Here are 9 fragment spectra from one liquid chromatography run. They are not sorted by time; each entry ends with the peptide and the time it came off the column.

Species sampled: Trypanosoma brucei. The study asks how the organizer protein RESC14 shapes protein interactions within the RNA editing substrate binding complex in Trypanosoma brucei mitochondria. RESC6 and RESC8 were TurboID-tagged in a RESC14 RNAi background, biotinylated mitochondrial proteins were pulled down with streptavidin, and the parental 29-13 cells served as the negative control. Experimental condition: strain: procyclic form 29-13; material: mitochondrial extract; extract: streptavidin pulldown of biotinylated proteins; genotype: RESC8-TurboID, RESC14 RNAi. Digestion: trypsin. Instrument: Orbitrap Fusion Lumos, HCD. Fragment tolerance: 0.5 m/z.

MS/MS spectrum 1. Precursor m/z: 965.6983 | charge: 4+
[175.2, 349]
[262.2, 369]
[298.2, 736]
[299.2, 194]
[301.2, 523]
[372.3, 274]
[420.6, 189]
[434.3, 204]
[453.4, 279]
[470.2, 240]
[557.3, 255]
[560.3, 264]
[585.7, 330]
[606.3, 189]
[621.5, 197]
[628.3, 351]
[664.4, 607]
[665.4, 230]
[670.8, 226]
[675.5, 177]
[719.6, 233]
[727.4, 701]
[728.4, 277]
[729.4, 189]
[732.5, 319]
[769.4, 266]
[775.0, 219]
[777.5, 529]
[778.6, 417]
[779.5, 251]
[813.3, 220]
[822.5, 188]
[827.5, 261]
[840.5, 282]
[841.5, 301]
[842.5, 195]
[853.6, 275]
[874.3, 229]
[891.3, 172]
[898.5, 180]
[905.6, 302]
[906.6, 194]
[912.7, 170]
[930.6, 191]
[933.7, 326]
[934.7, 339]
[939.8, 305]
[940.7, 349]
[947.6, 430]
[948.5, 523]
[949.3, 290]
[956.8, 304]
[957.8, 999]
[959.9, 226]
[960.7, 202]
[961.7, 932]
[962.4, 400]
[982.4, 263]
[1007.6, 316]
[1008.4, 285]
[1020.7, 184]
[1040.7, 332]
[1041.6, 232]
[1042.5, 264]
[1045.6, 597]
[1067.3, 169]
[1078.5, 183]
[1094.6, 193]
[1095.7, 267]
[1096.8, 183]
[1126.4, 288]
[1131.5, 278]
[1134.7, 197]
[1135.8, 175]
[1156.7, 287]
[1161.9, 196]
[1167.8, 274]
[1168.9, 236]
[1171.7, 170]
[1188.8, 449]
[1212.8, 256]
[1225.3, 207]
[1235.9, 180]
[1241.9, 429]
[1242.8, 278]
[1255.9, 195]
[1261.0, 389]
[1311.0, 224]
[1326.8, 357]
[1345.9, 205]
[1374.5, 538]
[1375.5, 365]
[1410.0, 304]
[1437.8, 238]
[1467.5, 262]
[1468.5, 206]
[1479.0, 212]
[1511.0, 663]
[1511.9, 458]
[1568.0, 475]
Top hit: HC(cam)GDSAVLSDAGAVADRGPGWGNATSSENDKITEMQR (0.99)
Ions assigned: {"175.2": "y(1)+", "298.2": "b(2)+", "434.3": "y(3)+", "453.4": "y(7)++", "470.2": "b(4)+", "557.3": "b(5)+ or b(11)++", "621.5": "b(13)++", "628.3": "b(6)+", "664.4": "y(5)+", "665.4": "y(5)+ isotope", "719.6": "y(12)++", "727.4": "b(7)+", "728.4": "b(7)+ isotope", "775.0": "b(24)+++", "777.5": "y(6)+", "822.5": "b(8)-H2O+", "840.5": "b(8)+", "905.6": "y(7)+", "906.6": "y(7)+ isotope", "947.6": "b(20)++", "1007.6": "y(29)+++", "1020.7": "y(8)+", "1040.7": "b(21)++", "1042.5": "b(10)+", "1045.6": "y(30)+++", "1078.5": "y(31)+++", "1126.4": "b(23)++", "1134.7": "y(9)+", "1135.8": "y(9)+ isotope", "1161.9": "b(24)++", "1167.8": "y(21)++", "1225.3": "y(22)++", "1241.9": "y(36)+++", "1255.9": "b(26)++", "1261.0": "y(23)++", "1345.9": "y(25)++", "1374.5": "y(26)++", "1410.0": "y(27)++", "1437.8": "y(12)+", "1467.5": "y(28)++", "1511.0": "y(29)++"}
RT (min): 45.6

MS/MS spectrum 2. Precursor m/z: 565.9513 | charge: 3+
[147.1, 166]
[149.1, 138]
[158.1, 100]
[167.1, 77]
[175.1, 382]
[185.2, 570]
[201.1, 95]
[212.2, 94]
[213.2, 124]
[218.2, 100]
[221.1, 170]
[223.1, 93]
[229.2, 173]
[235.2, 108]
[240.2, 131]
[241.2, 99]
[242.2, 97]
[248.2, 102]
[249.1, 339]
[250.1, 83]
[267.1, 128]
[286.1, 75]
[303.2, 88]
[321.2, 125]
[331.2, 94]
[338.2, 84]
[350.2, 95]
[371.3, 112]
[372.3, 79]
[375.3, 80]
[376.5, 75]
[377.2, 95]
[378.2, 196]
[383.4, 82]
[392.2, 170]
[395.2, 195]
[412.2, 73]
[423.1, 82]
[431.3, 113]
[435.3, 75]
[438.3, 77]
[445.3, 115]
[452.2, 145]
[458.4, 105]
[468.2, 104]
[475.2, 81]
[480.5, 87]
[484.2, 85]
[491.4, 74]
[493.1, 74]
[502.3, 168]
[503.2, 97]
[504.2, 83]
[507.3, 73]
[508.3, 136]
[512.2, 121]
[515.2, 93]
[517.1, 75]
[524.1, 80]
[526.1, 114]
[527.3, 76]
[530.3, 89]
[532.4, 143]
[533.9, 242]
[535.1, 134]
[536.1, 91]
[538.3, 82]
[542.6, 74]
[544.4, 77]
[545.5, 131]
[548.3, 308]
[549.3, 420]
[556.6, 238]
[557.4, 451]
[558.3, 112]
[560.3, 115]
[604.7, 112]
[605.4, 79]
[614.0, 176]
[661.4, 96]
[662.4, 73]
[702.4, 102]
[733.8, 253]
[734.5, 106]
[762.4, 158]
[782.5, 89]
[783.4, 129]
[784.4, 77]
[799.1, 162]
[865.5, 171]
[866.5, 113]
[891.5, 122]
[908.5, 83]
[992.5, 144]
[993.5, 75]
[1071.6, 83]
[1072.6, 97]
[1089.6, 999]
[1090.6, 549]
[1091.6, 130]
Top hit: VLQEHPTETTEQQR (0.99)
Ions assigned: {"175.1": "y(1)+", "185.2": "a(2)+", "213.2": "b(2)+", "286.1": "y(2)-NH3+", "303.2": "y(2)+", "431.3": "y(3)+", "545.5": "y(9)++", "614.0": "y(10)++", "661.4": "y(5)+", "762.4": "y(6)+", "799.1": "y(13)++", "891.5": "y(7)+", "992.5": "y(8)+", "993.5": "y(8)+ isotope", "1089.6": "y(9)+", "1090.6": "y(9)+ isotope"}
RT (min): 21.6

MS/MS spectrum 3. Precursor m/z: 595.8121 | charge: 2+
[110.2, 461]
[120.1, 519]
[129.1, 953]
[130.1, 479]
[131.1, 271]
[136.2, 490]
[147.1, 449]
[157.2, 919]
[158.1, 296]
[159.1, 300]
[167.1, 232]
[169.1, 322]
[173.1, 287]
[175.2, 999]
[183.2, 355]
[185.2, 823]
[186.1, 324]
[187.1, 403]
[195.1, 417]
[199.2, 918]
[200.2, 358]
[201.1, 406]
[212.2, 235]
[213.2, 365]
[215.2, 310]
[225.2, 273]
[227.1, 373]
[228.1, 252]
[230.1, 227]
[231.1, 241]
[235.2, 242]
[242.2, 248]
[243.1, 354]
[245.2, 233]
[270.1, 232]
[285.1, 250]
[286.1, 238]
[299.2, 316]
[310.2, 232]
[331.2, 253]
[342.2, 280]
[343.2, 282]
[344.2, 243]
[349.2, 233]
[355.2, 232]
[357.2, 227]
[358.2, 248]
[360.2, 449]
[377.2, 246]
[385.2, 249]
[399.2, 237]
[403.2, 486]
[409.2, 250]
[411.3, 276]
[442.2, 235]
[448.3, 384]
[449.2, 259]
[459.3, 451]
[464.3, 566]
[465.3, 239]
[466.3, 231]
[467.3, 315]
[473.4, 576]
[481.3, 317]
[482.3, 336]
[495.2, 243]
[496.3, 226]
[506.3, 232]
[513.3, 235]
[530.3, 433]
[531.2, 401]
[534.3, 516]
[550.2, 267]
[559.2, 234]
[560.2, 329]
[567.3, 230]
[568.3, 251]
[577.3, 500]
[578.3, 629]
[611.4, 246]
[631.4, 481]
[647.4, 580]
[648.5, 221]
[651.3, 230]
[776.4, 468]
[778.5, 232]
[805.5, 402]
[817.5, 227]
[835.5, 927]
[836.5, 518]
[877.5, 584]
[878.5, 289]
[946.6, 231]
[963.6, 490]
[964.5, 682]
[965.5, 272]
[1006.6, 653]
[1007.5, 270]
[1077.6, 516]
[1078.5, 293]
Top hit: LAETELMLDR (0.99)
Ions assigned: {"157.2": "a(2)+ or y(1)-H2O+", "167.1": "b(2)-H2O+", "175.2": "y(1)+", "185.2": "b(2)+", "403.2": "y(3)+", "534.3": "y(4)+", "647.4": "y(5)+", "648.5": "y(5)+ isotope", "776.4": "y(6)+", "877.5": "y(7)+", "878.5": "y(7)+ isotope", "1006.6": "y(8)+", "1007.5": "y(8)+ isotope", "1077.6": "y(9)+", "1078.5": "y(9)+ isotope"}
RT (min): 47.0

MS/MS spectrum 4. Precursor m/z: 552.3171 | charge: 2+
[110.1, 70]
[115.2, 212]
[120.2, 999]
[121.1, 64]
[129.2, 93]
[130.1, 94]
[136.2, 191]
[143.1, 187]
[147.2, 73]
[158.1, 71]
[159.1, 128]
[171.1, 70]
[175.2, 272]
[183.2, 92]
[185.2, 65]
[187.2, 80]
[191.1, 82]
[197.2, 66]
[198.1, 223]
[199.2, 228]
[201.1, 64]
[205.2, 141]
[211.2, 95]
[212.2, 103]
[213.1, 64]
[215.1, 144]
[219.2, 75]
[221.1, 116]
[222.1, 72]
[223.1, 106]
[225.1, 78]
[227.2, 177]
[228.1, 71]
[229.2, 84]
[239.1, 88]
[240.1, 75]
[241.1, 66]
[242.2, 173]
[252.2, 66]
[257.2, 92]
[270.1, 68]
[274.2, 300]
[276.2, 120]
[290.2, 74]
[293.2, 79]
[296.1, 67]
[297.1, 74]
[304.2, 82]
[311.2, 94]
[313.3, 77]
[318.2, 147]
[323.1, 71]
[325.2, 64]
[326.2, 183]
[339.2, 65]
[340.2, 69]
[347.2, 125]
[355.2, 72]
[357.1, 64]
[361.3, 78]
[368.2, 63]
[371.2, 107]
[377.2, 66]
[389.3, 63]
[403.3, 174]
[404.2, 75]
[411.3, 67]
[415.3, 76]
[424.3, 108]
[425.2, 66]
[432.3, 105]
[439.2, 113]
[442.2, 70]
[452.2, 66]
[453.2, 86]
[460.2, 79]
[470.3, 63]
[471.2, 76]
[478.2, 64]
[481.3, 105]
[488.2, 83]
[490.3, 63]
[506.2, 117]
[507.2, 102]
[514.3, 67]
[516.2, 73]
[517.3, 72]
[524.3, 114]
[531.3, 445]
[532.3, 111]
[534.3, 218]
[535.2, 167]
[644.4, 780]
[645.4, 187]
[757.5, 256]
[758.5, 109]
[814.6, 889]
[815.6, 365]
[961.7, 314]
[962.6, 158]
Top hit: AAFGLLQEVR (0.99)
Ions assigned: {"115.2": "a(2)+", "120.2": "F immonium", "143.1": "b(2)+", "158.1": "y(1)-NH3+", "175.2": "y(1)+", "257.2": "y(2)-NH3+", "274.2": "y(2)+", "290.2": "b(3)+", "347.2": "b(4)+", "403.3": "y(3)+", "432.3": "a(5)+", "442.2": "b(5)-H2O+", "460.2": "b(5)+", "481.3": "y(8)++", "514.3": "y(4)-NH3+", "531.3": "y(4)+", "532.3": "y(4)+ isotope", "644.4": "y(5)+", "645.4": "y(5)+ isotope", "757.5": "y(6)+", "758.5": "y(6)+ isotope", "814.6": "y(7)+", "815.6": "y(7)+ isotope", "961.7": "y(8)+", "962.6": "y(8)+ isotope"}
RT (min): 54.2

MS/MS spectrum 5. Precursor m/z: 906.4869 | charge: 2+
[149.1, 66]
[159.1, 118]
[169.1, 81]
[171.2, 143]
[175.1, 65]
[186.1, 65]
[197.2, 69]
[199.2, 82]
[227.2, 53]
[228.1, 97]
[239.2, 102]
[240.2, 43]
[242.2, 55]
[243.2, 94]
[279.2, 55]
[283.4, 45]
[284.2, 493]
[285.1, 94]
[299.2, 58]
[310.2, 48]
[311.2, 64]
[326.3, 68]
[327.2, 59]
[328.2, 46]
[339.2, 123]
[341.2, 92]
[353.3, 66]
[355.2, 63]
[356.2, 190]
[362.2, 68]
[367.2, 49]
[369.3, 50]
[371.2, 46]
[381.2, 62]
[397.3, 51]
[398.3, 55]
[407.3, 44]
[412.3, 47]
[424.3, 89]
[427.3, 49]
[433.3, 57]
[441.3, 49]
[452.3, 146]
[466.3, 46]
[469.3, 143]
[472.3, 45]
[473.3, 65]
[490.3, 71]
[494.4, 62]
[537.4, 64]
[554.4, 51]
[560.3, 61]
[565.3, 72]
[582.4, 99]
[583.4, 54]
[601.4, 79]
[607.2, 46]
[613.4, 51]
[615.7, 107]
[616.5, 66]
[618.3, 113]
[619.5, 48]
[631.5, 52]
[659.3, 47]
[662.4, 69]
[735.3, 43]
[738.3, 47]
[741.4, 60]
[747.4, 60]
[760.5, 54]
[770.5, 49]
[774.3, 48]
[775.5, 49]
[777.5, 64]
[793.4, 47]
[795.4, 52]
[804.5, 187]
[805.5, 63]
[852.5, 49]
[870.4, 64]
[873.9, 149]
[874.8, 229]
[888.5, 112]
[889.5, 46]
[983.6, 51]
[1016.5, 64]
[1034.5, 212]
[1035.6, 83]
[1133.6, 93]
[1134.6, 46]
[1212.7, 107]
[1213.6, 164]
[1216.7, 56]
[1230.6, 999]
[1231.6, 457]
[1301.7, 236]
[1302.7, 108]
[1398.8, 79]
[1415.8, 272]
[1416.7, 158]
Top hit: GLLINAPVETGEQQNTK (0.99)
Ions assigned: {"171.2": "b(2)+", "284.2": "b(3)+", "362.2": "y(3)+", "369.3": "a(4)+", "397.3": "b(4)+", "472.3": "y(4)-H2O+", "473.3": "y(4)-NH3+", "490.3": "y(4)+", "494.4": "b(5)-NH3+", "554.4": "a(6)+", "565.3": "b(6)-NH3+", "582.4": "b(6)+", "601.4": "y(5)-NH3+", "615.7": "y(11)++", "618.3": "y(5)+", "619.5": "y(5)+ isotope", "662.4": "b(7)-NH3+", "747.4": "y(6)+", "760.5": "b(8)-H2O+", "804.5": "y(7)+", "805.5": "y(7)+ isotope", "888.5": "y(8)-NH3+", "1016.5": "y(9)-H2O+", "1034.5": "y(9)+", "1035.6": "y(9)+ isotope", "1133.6": "y(10)+", "1134.6": "y(10)+ isotope", "1212.7": "y(11)-H2O+", "1213.6": "y(11)-NH3+", "1230.6": "y(11)+", "1231.6": "y(11)+ isotope", "1301.7": "y(12)+", "1302.7": "y(12)+ isotope", "1398.8": "y(13)-NH3+", "1415.8": "y(13)+", "1416.7": "y(13)+ isotope"}
RT (min): 47.8

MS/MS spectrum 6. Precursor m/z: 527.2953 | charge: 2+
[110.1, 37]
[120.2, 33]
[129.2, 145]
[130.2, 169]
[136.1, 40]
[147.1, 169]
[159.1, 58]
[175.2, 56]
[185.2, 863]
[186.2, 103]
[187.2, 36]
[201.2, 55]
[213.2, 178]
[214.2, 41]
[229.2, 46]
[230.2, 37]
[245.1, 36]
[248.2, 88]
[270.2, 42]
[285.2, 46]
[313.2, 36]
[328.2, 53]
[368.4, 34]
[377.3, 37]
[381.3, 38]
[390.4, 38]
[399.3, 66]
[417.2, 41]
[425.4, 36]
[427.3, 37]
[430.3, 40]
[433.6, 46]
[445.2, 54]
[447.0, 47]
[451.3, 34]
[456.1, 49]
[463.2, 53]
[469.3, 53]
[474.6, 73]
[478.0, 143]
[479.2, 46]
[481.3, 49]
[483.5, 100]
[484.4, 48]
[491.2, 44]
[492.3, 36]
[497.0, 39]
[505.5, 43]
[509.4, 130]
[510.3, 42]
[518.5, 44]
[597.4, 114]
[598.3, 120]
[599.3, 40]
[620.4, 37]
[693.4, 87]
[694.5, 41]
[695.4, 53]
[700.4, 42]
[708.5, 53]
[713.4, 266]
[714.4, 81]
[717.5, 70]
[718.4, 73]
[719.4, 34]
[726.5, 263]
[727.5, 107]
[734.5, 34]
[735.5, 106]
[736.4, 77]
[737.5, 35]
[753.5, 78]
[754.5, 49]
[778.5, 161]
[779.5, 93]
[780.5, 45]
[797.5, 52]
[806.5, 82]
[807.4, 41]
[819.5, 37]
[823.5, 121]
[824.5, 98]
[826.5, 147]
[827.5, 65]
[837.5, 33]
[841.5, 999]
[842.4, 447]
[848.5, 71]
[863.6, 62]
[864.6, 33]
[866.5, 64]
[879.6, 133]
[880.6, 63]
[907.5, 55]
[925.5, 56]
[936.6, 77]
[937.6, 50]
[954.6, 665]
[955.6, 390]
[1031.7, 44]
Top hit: VLDKYYPR (0.85)
Ions assigned: {"136.1": "Y immonium", "175.2": "y(1)+", "185.2": "a(2)+", "213.2": "b(2)+", "328.2": "b(3)+", "478.0": "y(7)++", "598.3": "y(4)+", "599.3": "y(4)+ isotope", "726.5": "y(5)+", "727.5": "y(5)+ isotope", "823.5": "y(6)-H2O+", "841.5": "y(6)+", "842.4": "y(6)+ isotope", "879.6": "b(7)+", "880.6": "b(7)+ isotope", "936.6": "y(7)-H2O+", "954.6": "y(7)+", "955.6": "y(7)+ isotope"}
RT (min): 46.4

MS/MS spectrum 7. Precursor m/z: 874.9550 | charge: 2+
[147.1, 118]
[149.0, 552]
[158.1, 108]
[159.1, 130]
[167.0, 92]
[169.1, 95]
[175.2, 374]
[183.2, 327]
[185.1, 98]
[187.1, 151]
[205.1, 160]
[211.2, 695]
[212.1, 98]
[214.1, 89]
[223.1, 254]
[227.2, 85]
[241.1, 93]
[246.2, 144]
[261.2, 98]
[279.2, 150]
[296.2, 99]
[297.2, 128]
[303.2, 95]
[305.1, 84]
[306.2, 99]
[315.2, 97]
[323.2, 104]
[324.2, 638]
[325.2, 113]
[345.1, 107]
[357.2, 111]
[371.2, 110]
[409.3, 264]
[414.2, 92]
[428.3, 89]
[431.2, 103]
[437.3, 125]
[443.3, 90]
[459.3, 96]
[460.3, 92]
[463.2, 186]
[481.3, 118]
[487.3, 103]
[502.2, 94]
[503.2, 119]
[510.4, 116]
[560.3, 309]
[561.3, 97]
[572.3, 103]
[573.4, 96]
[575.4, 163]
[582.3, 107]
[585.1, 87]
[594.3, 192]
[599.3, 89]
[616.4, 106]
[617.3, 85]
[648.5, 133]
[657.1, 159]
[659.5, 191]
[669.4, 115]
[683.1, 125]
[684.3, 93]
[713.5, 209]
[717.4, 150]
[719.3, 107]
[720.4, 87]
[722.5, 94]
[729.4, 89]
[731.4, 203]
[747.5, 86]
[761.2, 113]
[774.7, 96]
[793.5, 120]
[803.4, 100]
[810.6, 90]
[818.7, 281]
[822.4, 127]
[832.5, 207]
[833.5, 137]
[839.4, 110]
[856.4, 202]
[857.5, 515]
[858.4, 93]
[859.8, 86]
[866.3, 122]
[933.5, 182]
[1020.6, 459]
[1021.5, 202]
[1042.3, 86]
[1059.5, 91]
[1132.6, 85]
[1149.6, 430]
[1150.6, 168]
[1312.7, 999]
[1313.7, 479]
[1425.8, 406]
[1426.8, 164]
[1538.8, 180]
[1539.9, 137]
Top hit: LPLIYESTTHYQQR (0.99)
Ions assigned: {"175.2": "y(1)+", "183.2": "a(2)+", "211.2": "b(2)+", "296.2": "a(3)+", "303.2": "y(2)+", "324.2": "b(3)+", "409.3": "a(4)+", "431.2": "y(3)+", "437.3": "b(4)+", "575.4": "y(9)++", "594.3": "y(4)+", "713.5": "y(11)++ or y(5)-H2O+", "729.4": "b(6)+", "731.4": "y(5)+", "818.7": "y(13)++", "832.5": "y(6)+", "833.5": "y(6)+ isotope", "866.3": "precursor-H2O++", "933.5": "y(7)+", "1020.6": "y(8)+", "1021.5": "y(8)+ isotope", "1132.6": "y(9)-NH3+", "1149.6": "y(9)+", "1150.6": "y(9)+ isotope", "1312.7": "y(10)+", "1313.7": "y(10)+ isotope", "1425.8": "y(11)+", "1426.8": "y(11)+ isotope", "1538.8": "y(12)+", "1539.9": "y(12)+ isotope"}
RT (min): 42.5

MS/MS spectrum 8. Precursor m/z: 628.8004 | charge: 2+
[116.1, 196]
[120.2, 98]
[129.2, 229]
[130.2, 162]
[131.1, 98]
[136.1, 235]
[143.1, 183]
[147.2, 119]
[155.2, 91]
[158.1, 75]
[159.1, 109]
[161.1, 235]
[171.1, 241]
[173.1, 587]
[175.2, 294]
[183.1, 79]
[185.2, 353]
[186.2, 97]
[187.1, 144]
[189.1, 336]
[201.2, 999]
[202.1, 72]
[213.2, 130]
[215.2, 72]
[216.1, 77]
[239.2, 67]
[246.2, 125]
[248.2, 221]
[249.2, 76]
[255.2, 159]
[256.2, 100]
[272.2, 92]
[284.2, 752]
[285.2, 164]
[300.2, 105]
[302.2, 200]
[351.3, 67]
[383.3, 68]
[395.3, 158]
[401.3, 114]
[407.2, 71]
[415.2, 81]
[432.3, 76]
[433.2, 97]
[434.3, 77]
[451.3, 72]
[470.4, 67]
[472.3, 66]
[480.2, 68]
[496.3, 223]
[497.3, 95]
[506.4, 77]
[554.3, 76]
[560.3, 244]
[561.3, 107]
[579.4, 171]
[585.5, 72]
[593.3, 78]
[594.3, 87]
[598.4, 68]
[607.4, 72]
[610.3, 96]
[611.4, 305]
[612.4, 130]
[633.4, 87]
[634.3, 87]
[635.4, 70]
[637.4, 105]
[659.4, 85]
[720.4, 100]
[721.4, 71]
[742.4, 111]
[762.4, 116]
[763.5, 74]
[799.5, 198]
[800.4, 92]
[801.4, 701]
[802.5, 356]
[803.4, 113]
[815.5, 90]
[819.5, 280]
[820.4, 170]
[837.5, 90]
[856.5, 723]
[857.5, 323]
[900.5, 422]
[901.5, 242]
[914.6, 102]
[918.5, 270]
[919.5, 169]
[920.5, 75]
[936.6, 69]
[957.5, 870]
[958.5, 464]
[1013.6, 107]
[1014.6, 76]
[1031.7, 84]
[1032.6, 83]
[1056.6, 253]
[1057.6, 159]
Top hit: AEVTGGYFQER (0.99)
Ions assigned: {"120.2": "F immonium", "136.1": "Y immonium", "158.1": "y(1)-NH3+", "173.1": "a(2)+", "175.2": "y(1)+", "183.1": "b(2)-H2O+", "201.2": "b(2)+", "272.2": "a(3)+", "300.2": "b(3)+", "383.3": "b(4)-H2O+", "401.3": "b(4)+", "415.2": "y(3)-NH3+", "432.3": "y(3)+", "579.4": "y(4)+", "593.3": "y(10)++", "742.4": "y(5)+", "799.5": "y(6)+", "800.4": "y(6)+ isotope", "856.5": "y(7)+", "857.5": "y(7)+ isotope", "936.6": "b(9)-NH3+", "957.5": "y(8)+", "958.5": "y(8)+ isotope", "1056.6": "y(9)+", "1057.6": "y(9)+ isotope"}
RT (min): 35.9

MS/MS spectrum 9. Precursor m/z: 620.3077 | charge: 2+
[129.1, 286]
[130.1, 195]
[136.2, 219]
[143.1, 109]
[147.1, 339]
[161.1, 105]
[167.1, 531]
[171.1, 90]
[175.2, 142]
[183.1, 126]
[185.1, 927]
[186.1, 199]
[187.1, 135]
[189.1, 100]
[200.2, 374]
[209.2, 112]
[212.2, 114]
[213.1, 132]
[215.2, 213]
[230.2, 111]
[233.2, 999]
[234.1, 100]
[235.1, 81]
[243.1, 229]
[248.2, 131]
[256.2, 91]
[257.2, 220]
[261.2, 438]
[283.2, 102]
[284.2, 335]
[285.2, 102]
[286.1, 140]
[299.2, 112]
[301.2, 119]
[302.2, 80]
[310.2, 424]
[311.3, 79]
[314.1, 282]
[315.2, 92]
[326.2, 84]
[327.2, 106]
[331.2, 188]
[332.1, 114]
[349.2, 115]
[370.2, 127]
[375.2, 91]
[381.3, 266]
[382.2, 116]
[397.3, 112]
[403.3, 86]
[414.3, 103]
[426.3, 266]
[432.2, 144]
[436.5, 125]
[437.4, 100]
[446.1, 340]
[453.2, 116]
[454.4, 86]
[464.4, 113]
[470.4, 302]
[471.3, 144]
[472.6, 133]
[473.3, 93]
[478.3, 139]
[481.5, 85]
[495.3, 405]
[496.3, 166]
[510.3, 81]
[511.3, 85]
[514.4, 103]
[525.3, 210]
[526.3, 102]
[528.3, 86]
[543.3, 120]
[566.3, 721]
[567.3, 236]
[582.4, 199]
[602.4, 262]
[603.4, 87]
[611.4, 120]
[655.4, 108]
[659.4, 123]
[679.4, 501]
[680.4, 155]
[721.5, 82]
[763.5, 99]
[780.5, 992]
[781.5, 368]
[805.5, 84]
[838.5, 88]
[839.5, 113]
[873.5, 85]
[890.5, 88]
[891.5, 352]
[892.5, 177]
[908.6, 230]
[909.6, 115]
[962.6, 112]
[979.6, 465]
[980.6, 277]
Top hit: EMAQTLANAYK (0.99)
Ions assigned: {"129.1": "y(1)-H2O+", "136.2": "Y immonium", "147.1": "y(1)+", "233.2": "a(2)+", "243.1": "b(2)-H2O+", "261.2": "b(2)+", "310.2": "y(2)+", "314.1": "b(3)-H2O+", "332.1": "b(3)+", "381.3": "y(3)+", "432.2": "a(4)+", "478.3": "y(4)-NH3+", "495.3": "y(4)+", "496.3": "y(4)+ isotope", "543.3": "b(5)-H2O+", "566.3": "y(5)+", "567.3": "y(5)+ isotope", "611.4": "precursor-H2O++", "679.4": "y(6)+", "680.4": "y(6)+ isotope", "763.5": "y(7)-NH3+", "780.5": "y(7)+", "781.5": "y(7)+ isotope", "890.5": "y(8)-H2O+", "908.6": "y(8)+", "909.6": "y(8)+ isotope", "979.6": "y(9)+", "980.6": "y(9)+ isotope"}
RT (min): 37.7